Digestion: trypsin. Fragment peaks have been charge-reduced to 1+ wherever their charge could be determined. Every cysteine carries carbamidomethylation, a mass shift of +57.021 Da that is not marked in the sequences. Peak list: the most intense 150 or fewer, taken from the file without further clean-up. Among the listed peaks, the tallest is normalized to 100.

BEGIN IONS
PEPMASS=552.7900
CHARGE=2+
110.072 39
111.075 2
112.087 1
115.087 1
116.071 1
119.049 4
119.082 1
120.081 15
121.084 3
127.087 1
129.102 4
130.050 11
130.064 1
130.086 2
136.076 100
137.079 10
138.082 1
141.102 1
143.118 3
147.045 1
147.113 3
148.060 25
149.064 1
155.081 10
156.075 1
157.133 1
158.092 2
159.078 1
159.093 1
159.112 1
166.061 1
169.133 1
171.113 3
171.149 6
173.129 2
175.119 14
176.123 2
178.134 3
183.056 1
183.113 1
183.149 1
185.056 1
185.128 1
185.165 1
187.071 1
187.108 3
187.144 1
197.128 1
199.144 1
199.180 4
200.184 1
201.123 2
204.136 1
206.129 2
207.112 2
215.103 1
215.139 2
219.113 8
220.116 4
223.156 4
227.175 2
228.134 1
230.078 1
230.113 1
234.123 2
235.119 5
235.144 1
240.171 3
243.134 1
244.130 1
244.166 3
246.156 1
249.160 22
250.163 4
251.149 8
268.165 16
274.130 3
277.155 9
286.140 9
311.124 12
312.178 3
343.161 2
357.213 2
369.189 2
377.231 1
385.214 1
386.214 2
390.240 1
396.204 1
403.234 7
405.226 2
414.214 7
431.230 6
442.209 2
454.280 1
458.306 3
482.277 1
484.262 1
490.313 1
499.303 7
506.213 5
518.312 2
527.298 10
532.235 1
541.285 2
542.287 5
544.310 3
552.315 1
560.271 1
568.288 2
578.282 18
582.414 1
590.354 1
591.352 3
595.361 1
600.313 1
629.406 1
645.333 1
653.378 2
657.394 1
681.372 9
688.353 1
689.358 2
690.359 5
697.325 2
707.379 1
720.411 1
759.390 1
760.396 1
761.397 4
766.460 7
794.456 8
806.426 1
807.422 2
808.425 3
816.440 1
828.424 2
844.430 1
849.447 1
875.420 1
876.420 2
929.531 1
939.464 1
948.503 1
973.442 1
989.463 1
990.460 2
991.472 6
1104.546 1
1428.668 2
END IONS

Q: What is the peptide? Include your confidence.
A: LYLHPGLYE
P(correct): 0.99

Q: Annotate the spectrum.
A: H immonium = 110.07; H immonium iso1 = 111.08; int(PG-CO) = 127.09; y1-H2O = 130.05; Y immonium = 136.08; Y immonium iso1 = 137.08; Y immonium iso2 = 138.08; int(GL-CO) = 143.12; y1 = 148.06; y1 iso1 = 149.06; int(PG) = 155.08; int(GL) = 171.11; int(LH-CO) = 223.16; int(HP) = 235.12; a2 = 249.16; a2 iso1 = 250.16; int(LH) = 251.15; int(PGL) = 268.17; b2 = 277.16; y2 = 311.12; b3 = 390.24; int(LHPG) = 405.23; int(YLH) = 414.21; int(PGLY) = 431.23; a4 = 499.30; b4 = 527.30; y5-H2O = 560.27; y5 = 578.28; a6 = 653.38; b6 = 681.37; y6-H2O = 697.33; a7 = 766.46; b7 = 794.46; y7 = 828.42

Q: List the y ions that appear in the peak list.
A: y1, y2, y5 and y7.

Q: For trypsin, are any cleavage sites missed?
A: It has none.

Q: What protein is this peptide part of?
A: Caspase Dronc isoform X1 (LOC118266887, M4NKN4, Spodoptera frugiperda), residues 439 to 447 (shared; other genes: 2).